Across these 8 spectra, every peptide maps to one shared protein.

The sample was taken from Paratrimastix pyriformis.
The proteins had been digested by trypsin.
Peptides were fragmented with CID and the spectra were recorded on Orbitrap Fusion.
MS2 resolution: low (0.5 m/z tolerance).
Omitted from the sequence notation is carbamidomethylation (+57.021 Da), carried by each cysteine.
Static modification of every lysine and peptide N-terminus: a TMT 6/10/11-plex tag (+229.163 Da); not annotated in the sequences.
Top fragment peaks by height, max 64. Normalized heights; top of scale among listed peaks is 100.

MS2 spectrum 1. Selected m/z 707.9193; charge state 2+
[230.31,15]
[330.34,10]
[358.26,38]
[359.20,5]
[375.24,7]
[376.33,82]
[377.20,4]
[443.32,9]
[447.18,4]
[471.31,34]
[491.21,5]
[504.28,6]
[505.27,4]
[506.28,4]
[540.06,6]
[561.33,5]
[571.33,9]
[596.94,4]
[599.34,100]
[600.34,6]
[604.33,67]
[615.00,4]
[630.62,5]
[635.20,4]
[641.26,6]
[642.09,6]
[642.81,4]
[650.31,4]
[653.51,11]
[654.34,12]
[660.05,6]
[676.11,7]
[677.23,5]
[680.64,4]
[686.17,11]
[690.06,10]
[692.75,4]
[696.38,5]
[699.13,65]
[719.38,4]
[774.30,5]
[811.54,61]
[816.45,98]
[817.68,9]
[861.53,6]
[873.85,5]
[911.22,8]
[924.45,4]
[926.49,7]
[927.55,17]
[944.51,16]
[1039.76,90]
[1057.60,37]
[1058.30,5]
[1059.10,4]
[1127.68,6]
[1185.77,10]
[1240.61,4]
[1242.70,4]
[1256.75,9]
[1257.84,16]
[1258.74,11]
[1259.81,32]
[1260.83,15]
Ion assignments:
- 330.34: a1
- 358.26: b1
- 376.33: y1
- 377.20: y1 13C
- 443.32: a2
- 471.31: b2
- 491.21: y2
- 571.33: a3
- 599.34: b3
- 600.34: b3 13C
- 604.33: y3
- 696.38: b4
- 699.13: precursor-H2O^2
- 719.38: y4
- 811.54: b5
- 816.45: y5
- 924.45: b6
- 926.49: y6-H2O
- 927.55: y6-NH3
- 944.51: y6
- 1039.76: b7
- 1057.60: y7
Proposed peptides:
1. QIQPDLDK (prob. 0.99)

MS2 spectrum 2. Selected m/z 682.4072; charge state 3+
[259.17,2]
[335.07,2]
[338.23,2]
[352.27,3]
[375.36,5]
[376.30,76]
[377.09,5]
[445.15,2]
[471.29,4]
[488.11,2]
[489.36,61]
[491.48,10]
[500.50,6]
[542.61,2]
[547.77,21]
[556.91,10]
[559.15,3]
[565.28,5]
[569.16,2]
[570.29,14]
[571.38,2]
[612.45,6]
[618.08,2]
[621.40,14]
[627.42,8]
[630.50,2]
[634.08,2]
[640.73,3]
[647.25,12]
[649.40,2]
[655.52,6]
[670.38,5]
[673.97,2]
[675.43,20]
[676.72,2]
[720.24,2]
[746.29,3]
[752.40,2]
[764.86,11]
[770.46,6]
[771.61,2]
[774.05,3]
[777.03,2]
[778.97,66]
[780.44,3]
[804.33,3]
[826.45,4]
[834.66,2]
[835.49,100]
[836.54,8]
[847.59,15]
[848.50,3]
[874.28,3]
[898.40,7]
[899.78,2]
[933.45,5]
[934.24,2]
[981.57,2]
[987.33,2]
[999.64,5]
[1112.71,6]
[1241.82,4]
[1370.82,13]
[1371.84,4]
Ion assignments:
- 338.23: y3^2
- 376.30: y1
- 471.29: b2
- 489.36: y2
- 491.48: b7-H2O^2
- 500.50: b7^2
- 547.77: b8-H2O^2
- 556.91: b8^2
- 565.28: y7-H2O^2
- 570.29: b3
- 571.38: b3 13C
- 612.45: b9-H2O^2
- 621.40: b9^2
- 655.52: a4
- 675.43: y3
- 752.40: b5-H2O
- 770.46: b5
- 771.61: b5 13C
- 778.97: b11^2
- 826.45: b12-H2O^2
- 835.49: b12^2
- 933.45: y5
- 981.57: b7-H2O
- 999.64: b7
- 1112.71: b8
- 1241.82: b9
- 1370.82: b10
- 1371.84: b10 13C
Proposed peptides:
1. LQVISQTLEEWIK (prob. 0.99)

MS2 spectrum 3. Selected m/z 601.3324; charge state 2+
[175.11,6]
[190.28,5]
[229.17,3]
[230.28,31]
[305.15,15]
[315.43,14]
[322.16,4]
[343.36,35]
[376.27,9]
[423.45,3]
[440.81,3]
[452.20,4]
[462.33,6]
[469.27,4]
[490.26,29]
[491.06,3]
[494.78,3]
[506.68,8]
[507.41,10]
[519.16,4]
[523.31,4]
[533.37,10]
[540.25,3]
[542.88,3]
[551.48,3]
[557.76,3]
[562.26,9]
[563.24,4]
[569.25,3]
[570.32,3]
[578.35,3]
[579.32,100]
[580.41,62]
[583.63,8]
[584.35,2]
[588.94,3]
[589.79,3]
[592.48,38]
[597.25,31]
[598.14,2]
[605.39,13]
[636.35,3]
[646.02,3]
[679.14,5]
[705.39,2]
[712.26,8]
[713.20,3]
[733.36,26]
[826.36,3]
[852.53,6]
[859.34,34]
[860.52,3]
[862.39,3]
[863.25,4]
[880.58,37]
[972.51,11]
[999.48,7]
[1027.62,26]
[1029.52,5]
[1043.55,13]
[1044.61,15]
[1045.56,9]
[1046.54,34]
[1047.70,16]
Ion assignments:
- 175.11: y1
- 305.15: y2-NH3
- 322.16: y2
- 343.36: b1
- 452.20: y3-NH3
- 462.33: a2
- 469.27: y3
- 490.26: b2
- 491.06: b2 13C
- 592.48: precursor-H2O^2
- 597.25: y4
- 598.14: y4 13C
- 605.39: b3
- 705.39: a4
- 712.26: y5
- 713.20: y5 13C
- 733.36: b4
- 859.34: y6
- 860.52: y6 13C
- 862.39: b5-H2O
- 880.58: b5
- 999.48: a6
- 1027.62: b6
Proposed peptides:
1. LFDQFFR (prob. 0.99)

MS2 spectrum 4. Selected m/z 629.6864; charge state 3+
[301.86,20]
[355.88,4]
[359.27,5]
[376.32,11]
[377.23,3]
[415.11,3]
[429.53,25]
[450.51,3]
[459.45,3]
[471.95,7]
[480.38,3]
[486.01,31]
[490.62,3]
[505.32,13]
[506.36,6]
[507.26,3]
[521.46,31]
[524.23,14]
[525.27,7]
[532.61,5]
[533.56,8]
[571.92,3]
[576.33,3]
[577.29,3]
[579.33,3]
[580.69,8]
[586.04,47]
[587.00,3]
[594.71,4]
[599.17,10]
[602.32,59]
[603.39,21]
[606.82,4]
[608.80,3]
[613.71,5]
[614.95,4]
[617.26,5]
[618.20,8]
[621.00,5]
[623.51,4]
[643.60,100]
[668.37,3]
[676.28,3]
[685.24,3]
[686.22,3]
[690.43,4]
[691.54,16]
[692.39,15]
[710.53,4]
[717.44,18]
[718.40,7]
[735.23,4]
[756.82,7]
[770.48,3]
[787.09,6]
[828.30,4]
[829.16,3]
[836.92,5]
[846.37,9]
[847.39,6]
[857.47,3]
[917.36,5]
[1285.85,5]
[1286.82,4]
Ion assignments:
- 301.86: y3^2
- 376.32: y1
- 377.23: y1 13C
- 429.53: b5^2
- 459.45: y6^2
- 480.38: b2
- 486.01: b6^2
- 505.32: y2
- 521.46: b7^2
- 579.33: b3
- 586.04: b8^2
- 602.32: y3
- 603.39: y3 13C
- 643.60: b9^2
- 710.53: b4
- 717.44: y4
- 718.40: y4 13C
- 846.37: y5
- 847.39: y5 13C
- 857.47: b5
Proposed peptides:
1. IHVMFLAEDPEK (prob. 0.99)

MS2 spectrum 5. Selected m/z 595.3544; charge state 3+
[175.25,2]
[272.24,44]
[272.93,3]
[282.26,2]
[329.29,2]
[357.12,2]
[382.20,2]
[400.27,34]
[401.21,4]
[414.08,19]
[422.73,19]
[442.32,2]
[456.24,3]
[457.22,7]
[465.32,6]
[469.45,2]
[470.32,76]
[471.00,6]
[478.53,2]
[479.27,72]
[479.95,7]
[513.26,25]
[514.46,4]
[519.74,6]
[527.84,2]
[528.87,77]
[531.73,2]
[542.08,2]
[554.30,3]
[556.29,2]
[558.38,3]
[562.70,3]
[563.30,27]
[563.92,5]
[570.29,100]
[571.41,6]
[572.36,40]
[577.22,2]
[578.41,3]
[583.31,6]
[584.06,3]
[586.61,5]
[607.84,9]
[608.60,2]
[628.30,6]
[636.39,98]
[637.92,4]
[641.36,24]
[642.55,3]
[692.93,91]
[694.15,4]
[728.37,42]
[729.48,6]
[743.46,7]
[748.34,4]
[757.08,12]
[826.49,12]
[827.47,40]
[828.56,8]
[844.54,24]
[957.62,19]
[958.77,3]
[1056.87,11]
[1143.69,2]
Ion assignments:
- 175.25: y1
- 272.24: y2
- 329.29: b1
- 382.20: y3-H2O
- 400.27: y3
- 401.21: y3 13C
- 414.08: y8^2
- 422.73: b6^2
- 470.32: b7-H2O^2
- 479.27: b7^2
- 513.26: y4
- 514.46: y4 13C
- 528.87: b8^2
- 563.30: b9-H2O^2
- 570.29: y5
- 571.41: y5 13C
- 572.36: b9^2
- 607.84: b10^2
- 636.39: b11^2
- 641.36: y6
- 642.55: y6 13C
- 692.93: b12^2
- 728.37: y7 or y14^2
- 743.46: b5
- 757.08: b13^2
- 826.49: b6-H2O
- 827.47: y8
- 828.56: y8 13C
- 844.54: b6
- 957.62: b7
- 958.77: b7 13C
- 1143.69: b9
Proposed peptides:
1. VSLVDTIVSAGLQPR (prob. 0.99)

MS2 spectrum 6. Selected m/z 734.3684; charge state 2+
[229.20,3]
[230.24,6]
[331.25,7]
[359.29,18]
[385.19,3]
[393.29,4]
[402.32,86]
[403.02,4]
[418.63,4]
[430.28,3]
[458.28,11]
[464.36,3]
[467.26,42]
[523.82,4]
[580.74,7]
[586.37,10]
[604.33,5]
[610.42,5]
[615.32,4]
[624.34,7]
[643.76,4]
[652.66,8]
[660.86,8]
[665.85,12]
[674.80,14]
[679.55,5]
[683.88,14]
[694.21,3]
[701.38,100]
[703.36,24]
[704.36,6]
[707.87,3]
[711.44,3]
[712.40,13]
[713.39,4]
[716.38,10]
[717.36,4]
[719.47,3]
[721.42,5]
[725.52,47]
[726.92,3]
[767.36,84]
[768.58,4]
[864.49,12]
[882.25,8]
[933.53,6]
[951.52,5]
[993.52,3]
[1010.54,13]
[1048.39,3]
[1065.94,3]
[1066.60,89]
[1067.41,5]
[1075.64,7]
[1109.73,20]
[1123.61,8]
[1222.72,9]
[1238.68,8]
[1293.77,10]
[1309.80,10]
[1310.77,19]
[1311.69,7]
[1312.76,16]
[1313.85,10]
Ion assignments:
- 229.20: y2-NH3
- 331.25: a1
- 359.29: b1
- 402.32: y4
- 430.28: a2
- 458.28: b2
- 586.37: b3
- 604.33: y6
- 701.38: b4
- 725.52: precursor-H2O^2
- 767.36: y7
- 864.49: b5
- 933.53: b6-H2O
- 951.52: b6
- 993.52: y9-NH3
- 1010.54: y9
- 1066.60: b7
- 1067.41: b7 13C
- 1109.73: y10
- 1123.61: b8
- 1222.72: b9
- 1293.77: b10
Proposed peptides:
1. EVQDYSDGVAR (prob. 0.99)

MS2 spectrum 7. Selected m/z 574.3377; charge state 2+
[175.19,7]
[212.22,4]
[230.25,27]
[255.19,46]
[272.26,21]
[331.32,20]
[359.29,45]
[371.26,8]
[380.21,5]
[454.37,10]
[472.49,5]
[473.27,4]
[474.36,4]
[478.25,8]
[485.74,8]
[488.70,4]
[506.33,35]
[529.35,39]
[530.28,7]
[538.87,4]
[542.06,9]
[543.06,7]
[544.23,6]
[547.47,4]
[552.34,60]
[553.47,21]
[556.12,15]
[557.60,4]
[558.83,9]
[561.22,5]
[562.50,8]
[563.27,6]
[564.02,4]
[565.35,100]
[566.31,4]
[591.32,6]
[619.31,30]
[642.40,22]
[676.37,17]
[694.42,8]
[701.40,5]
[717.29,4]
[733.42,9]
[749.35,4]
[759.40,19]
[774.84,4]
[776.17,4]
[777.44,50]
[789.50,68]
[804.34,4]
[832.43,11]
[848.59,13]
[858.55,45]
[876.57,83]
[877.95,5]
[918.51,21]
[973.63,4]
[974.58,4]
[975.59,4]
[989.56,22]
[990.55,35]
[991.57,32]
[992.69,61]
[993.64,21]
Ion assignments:
- 175.19: y1
- 255.19: y2-NH3
- 272.26: y2
- 331.32: a1
- 359.29: b1
- 371.26: y3
- 454.37: y4-H2O
- 478.25: a2
- 506.33: b2
- 529.35: y5
- 530.28: y5 13C
- 565.35: precursor-H2O^2
- 591.32: a3
- 619.31: b3
- 642.40: y6
- 676.37: b4
- 759.40: b5-H2O
- 777.44: b5
- 789.50: y7
- 858.55: b6-H2O
- 876.57: b6
- 973.63: b7
Proposed peptides:
1. EFIGTVPR (prob. 0.99)

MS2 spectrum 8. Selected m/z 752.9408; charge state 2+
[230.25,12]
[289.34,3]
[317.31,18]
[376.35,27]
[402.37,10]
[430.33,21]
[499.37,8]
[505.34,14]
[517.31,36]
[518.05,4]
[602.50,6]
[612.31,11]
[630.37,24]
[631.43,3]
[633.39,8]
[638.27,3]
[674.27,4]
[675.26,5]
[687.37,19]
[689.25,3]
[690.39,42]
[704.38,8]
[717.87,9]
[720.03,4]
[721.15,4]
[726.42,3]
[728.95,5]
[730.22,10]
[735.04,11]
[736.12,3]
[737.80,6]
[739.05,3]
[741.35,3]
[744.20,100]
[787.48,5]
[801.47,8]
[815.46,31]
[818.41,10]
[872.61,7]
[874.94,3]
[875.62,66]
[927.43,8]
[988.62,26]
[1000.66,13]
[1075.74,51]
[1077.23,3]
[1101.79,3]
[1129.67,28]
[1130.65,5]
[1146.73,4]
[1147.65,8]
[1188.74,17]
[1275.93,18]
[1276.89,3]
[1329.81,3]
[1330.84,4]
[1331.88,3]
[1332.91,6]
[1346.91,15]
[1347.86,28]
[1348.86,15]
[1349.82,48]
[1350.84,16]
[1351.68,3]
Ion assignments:
- 289.34: a1
- 317.31: b1
- 376.35: y1
- 402.37: a2
- 430.33: b2
- 499.37: b3-H2O
- 505.34: y2
- 517.31: b3
- 602.50: a4
- 612.31: b4-H2O
- 630.37: b4
- 631.43: b4 13C
- 633.39: y3
- 687.37: b5
- 690.39: y4
- 744.20: precursor-H2O^2
- 787.48: a6
- 801.47: y5-NH3
- 815.46: b6
- 818.41: y5
- 872.61: b7
- 875.62: y6
- 988.62: y7
- 1000.66: b8
- 1075.74: y8
- 1129.67: b9
- 1130.65: b9 13C
- 1188.74: y9
Proposed peptides:
1. SLSLGQGQEK (prob. 0.99)

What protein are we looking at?
Dynein heavy chain 1 (PAPYR_1981, A0ABQ8UXC6).